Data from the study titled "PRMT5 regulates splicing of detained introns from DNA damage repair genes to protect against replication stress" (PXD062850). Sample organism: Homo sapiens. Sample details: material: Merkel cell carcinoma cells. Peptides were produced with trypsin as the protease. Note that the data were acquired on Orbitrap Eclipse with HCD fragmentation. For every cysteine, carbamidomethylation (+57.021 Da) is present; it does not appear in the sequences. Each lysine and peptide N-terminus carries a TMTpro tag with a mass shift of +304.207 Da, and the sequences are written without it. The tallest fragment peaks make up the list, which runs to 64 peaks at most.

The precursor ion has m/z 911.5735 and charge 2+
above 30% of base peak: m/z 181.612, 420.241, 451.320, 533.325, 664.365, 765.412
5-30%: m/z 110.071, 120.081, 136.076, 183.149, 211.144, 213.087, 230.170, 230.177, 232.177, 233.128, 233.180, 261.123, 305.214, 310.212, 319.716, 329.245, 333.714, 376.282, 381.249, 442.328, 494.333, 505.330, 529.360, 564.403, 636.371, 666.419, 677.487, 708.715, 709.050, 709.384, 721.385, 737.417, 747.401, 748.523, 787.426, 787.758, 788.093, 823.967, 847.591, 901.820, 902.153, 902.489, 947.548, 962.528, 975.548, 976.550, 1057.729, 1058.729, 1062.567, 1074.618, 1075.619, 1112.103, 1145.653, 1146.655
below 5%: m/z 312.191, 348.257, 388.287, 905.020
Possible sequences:
#1 DIMTPLVALLK [almost certain, 99%]
Modifications: only the fixed ones; Monoisotopic mass: 1821.1295 Da; Bonds covered: 9 of 10; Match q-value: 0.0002; Protein match: HEAT repeat-containing protein 3 (HEATR3, Q7Z4Q2); Residues: 122-132; Species: Homo sapiens; Neutral mass: 1821.132 Da
Peak identities: 420.24 b1; 451.32 y1; 765.41 b4; 664.37 b3; 533.33 b2; 564.40 y2; 305.21 tag ion; 748.52 y4; 747.40 b4-H2O; 381.25 int(PLVA); 211.14 int(PL); 310.21 int(PLV); 975.55 b6; 677.49 y3; 505.33 a2; 183.15 int(PL-CO); 1074.62 b7; 737.42 a4; 636.37 a3; 1145.65 b8; 1057.73 y7; 494.33 int(PLVAL); 947.55 a6; 847.59 y5; 312.19 int(TPL)